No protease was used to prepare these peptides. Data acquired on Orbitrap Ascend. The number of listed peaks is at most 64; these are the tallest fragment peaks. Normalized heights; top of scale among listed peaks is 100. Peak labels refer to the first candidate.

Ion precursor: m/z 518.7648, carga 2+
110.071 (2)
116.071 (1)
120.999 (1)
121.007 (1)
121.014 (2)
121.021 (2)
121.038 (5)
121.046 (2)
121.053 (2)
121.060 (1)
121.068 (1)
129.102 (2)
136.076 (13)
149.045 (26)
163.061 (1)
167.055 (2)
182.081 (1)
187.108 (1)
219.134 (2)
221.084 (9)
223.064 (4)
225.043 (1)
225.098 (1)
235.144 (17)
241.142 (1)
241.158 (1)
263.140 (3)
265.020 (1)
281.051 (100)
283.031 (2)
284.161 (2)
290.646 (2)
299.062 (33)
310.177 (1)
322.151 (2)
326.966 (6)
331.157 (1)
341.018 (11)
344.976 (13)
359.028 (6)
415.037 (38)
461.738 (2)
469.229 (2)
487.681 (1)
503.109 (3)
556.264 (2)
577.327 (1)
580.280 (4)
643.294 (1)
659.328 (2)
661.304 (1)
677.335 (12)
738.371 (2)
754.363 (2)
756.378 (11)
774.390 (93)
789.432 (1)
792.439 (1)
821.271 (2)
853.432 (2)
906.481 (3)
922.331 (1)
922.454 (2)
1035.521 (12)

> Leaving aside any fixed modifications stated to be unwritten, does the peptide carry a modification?
No, none.

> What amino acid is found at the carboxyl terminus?
Proline, P.

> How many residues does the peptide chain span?
It contains 9 residues.

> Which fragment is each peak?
{"116.071": "y1 +P", "677.335": "y6", "469.229": "y8++ +YP", "263.140": "b2 +VY", "774.390": "b7", "659.328": "y6-H2O", "756.378": "b7-H2O", "235.144": "a2", "136.076": "imm. Y"}

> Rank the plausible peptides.
* VYPNGSRFP: 90%
* VYPPHSHSI: 5%

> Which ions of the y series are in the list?
y1, y6 and y8.

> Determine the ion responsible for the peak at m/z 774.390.
m/z 774.390 is labelled b7, which refers to the first 7 residues (VYPNGSR), charge 1+.